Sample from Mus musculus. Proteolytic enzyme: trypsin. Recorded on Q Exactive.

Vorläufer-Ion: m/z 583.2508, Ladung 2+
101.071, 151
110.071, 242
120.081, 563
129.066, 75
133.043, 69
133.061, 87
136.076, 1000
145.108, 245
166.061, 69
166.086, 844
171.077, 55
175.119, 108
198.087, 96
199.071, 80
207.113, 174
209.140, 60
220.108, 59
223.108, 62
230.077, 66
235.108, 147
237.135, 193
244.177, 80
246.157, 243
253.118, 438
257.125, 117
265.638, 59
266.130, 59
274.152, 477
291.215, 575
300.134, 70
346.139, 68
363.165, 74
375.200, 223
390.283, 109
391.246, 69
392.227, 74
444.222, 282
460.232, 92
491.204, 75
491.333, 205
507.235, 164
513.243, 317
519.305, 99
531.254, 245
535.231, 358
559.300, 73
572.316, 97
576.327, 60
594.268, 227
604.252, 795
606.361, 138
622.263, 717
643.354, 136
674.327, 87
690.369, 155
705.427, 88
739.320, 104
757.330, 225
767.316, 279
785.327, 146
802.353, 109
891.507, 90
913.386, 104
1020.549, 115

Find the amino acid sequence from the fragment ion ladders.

The precursor has m/z 583.2508 and charge 2+, which gives a neutral mass of 1164.487 Da.

b series, N-terminal residue first, counted from a proton (1.007):
b1 274.152: +273.145 = E with the terminal +144.10
b2 375.200: +101.048 = T
b3 535.231: +160.031 = C(+57.02)
b4 622.263: +87.032 = S
b5 785.327: +163.064 = Y
b6 913.386: +128.059 = Q
From the final b ion to the whole peptide (MH+ minus water): 234.10 = a gap that could be A + Y, or F + S, or H + P

From these steps alone: [+144.1021]-ETC[+57.0215]SYQ<234.10>.

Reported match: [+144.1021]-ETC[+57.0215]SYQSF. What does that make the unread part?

SF weighs 234.100, for the gap of 234.10.
Calculated mass 1164.488 Da; observed 1164.487 Da.

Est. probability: 99%
What each peak is:
166.086	y1
253.118	y2
274.152	b1
375.200	b2
535.231	b3
622.263	b4
785.327	b5
913.386	b6
235.108	y2-H2O
363.165	y3-H2O
604.252	b4-H2O
767.316	b5-H2O
246.157	a1
507.235	a3
594.268	a4
757.330	a5
101.071	imm(Q)
120.081	imm(F)
133.043	imm(C(cam))
136.076	imm(Y)
145.108	whole tag